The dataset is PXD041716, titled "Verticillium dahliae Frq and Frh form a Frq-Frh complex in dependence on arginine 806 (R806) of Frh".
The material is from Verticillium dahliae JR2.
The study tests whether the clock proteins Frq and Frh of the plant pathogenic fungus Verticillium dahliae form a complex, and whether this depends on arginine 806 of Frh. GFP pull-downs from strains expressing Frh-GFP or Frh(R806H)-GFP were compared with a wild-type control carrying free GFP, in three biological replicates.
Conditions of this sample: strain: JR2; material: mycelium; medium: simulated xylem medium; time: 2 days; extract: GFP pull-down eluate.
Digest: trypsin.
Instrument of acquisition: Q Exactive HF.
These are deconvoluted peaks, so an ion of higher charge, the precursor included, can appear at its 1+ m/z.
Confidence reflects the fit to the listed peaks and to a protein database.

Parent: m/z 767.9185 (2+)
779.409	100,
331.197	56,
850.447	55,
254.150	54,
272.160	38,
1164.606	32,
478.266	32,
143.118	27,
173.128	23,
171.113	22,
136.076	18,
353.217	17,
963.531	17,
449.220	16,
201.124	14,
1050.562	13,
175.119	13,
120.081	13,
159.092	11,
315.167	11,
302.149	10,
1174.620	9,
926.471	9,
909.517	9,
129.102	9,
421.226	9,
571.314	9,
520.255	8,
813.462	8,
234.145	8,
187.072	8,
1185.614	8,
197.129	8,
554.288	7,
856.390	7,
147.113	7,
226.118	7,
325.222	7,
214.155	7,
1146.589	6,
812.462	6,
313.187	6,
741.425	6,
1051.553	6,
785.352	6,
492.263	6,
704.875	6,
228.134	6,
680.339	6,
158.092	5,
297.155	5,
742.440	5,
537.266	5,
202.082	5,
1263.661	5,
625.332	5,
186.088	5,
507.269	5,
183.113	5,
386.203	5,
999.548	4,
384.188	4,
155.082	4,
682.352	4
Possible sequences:
* GITVNSIAPGFFPSK - 0.99
Formula: C72H111N17O20 | Theoretical neutral mass: 1533.8191 Da | Mass error: +2.2 ppm | Intensity explained: 73% | Backbone bonds with an ion: 13 of 14
Interpreted peaks: 120.081 [F immonium] | 129.102 [y1-18] | 143.118 [a2] | 147.113 [y1] | 155.082 [int PG] | 171.113 [b2] | 173.128 [int TV-28] | 183.113 [int TV-18] | 201.124 [int TV] | 202.082 [int NS] | 226.118 [int APG] | 234.145 [y2] | 254.150 [b3-18] | 272.160 [b3] | 297.155 [int TVN-18] | 302.149 [int PGF] | 313.187 [y3-18] | 315.167 [int TVN] | 331.197 [y3] | 353.217 [b4-18] | 386.203 [int NSIA] | 449.220 [int PGFF] | 478.266 [y4] | 554.288 [b6-18] | 625.332 [y5] | 682.352 [y6] | 779.409 [y7] | 850.447 [y8] | 963.531 [y9] | 1050.562 [y10] | 1146.589 [y11-18] | 1164.606 [y11]